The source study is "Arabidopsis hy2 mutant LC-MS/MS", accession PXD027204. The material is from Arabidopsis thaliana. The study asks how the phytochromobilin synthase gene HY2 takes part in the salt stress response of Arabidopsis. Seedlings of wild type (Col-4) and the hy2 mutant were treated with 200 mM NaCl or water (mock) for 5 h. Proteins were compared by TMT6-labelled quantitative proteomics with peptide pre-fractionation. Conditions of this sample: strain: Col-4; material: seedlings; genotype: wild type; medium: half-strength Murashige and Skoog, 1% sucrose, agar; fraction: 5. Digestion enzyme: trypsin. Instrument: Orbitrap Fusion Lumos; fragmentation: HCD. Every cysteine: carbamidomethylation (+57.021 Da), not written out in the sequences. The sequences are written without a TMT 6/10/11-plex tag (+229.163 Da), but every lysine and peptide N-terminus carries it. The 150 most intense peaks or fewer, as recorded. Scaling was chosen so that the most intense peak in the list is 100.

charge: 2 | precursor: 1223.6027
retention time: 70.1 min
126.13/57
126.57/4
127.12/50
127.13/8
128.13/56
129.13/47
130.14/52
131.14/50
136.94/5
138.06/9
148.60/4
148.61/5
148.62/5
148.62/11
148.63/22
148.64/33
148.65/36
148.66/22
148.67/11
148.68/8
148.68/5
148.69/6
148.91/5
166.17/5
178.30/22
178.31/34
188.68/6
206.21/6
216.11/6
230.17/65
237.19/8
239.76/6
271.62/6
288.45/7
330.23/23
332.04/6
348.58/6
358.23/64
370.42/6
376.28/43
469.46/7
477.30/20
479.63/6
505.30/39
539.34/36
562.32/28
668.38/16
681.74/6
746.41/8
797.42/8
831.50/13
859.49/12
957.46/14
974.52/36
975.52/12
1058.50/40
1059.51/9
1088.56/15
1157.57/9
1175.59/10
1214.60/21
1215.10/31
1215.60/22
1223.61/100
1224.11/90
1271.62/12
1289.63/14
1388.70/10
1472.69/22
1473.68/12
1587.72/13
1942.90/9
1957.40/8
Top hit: QFGPSLDNSNVTCEEYK (confidence 0.99)
PTMs: only the fixed ones
Calculated mass: 2445.1888 Da
Precursor error: +0.8 ppm
Share of listed intensity explained: 76%
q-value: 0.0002
Matched peaks:
  376.28 y1
  539.34 y2
  668.38 y3
  797.42 y4
  957.46 y5
  1058.50 y6
  1157.57 y7
  1271.62 y8
  1472.69 y10
  1587.72 y11
  358.23 b1
  505.30 b2
  562.32 b3
  746.41 b5
  859.49 b6
  974.52 b7
  1088.56 b8
  1175.59 b9
  1289.63 b10
  1388.70 b11
  330.23 a1
  477.30 a2
  831.50 a6
  1214.60 p-18^2
  1223.61 p^2
  230.17 intact tag
  126.13 tag reporter
  127.12 tag reporter
  127.13 tag reporter
  128.13 tag reporter
  129.13 tag reporter
  130.14 tag reporter
  131.14 tag reporter
  975.52 b7 iso1
  1059.51 y6 iso1
  1215.10 p-18^2 iso1
  1215.60 p-18^2 iso2
  1224.11 p^2 iso1